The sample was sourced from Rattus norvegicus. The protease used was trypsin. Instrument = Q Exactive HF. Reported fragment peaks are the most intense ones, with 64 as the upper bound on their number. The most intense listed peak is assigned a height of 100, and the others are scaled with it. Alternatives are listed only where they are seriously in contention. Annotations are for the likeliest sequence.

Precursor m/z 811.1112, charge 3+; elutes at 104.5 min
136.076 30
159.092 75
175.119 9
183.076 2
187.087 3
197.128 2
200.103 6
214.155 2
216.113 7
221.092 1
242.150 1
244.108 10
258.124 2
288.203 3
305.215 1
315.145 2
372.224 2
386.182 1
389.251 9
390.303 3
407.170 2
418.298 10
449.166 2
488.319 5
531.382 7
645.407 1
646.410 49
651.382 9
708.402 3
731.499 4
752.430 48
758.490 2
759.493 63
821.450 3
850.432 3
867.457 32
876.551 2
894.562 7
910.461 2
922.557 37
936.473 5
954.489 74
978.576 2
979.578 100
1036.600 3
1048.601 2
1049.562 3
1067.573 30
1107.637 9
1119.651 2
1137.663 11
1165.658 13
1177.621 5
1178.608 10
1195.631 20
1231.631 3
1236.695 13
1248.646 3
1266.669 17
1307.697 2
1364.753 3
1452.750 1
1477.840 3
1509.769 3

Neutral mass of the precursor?
M = (m/z − 1.00728) × 3 = 2430.312 Da.

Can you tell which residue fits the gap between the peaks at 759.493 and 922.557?
The two peaks differ by 163.064; this matches tyrosine (Y), residue mass 163.063.

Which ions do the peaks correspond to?
175.119  y1
288.203  y2
389.251  y3
488.319  y4
651.382  y5
752.430  y6
867.457  y7
954.489  y8
1067.573  y9
1195.631  y10
1266.669  y11
1452.750  y12
1509.769  y13
418.298  b1
531.382  b2
646.410  b3
759.493  b4
922.557  b5
979.578  b6
1165.658  b7
1236.695  b8
1364.753  b9
1477.840  b10
372.224  y3-NH3
850.432  y7-NH3
936.473  y8-H2O
1049.562  y9-H2O
1177.621  y10-H2O
1178.608  y10-NH3
390.303  a1
731.499  a4
894.562  a5
1137.663  a7
200.103  internal AQ
214.155  internal QL-CO
216.113  internal GW-CO
221.092  internal YG
242.150  internal QL
244.108  internal GW
258.124  internal WA
315.145  internal GWA
386.182  internal WAQ
407.170  internal YGW
136.076  immonium Y
159.092  immonium W
305.215  cleaved tag

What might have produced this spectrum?
[+304.2071]-LLDLYGWAQLSDTYVTLR
Confidence: 0.99

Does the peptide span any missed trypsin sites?
Missed sites: 0.

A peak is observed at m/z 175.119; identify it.
The peak at m/z 175.119 belongs to y1, i.e. the last residue (R), charge 1+.